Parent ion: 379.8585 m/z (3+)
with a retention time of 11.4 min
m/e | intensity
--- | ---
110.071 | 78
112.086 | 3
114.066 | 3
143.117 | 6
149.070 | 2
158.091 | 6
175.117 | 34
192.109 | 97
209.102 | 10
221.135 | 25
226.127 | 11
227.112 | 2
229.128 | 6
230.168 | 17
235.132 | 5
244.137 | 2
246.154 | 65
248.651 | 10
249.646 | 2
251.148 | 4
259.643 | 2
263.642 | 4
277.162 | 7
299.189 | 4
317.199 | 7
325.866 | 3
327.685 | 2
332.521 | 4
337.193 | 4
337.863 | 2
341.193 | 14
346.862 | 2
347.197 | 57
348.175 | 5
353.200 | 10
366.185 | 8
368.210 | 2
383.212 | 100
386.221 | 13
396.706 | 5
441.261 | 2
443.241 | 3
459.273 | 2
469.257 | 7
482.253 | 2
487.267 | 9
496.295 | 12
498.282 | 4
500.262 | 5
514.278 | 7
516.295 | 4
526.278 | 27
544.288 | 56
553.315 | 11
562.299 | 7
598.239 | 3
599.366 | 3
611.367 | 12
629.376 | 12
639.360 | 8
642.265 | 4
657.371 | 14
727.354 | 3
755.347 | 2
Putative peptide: [TMT6plex]-SS[Phospho]TGLHAR
Confidence: good, 85%
Not ruled out: [TMT6plex]-SST[Phospho]GLHAR (speculative, 5%)
Chemical formula: C41[13C]4H78N14[15N]O17P | Precursor error: -0.5 ppm | Explained intensity: 74% | Cleavages seen: 7 of 7 | Source protein: Phosphocarrier protein HPr (CA_C1820, Q97I34) | Location: 10-17 | Measured neutral mass: 1136.554 Da
Peak labels for the leading candidate: 383.212 (y3) | 192.109 (y3++) | 110.071 (imm. H) | 246.154 (y2) | 347.197 (precursor-H3PO4+++) | 544.288 (b4-H3PO4) | 175.117 (y1) | 230.168 (intact tag) | 657.371 (b5-H3PO4) | 386.221 (b2-H3PO4) | 496.295 (y4) | 553.315 (y5) | 248.651 (y4++) | 209.102 (int. HA) | 487.267 (b3-H3PO4) | 366.185 (y3-NH3) | 277.162 (y5++) | 317.199 (b1) | 229.128 (y2-NH3) | 158.091 (y1-NH3) | 642.265 (b4) | 251.148 (int. LH) | 112.086 (imm. R-NH3) | 727.354 (a5) | 755.347 (b5) | 327.685 (y6++)

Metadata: Origin (species): Clostridium acetobutylicum. Proteins were subjected to digestion with trypsin. Fragmentation was carried out by HCD, with Q Exactive as the instrument.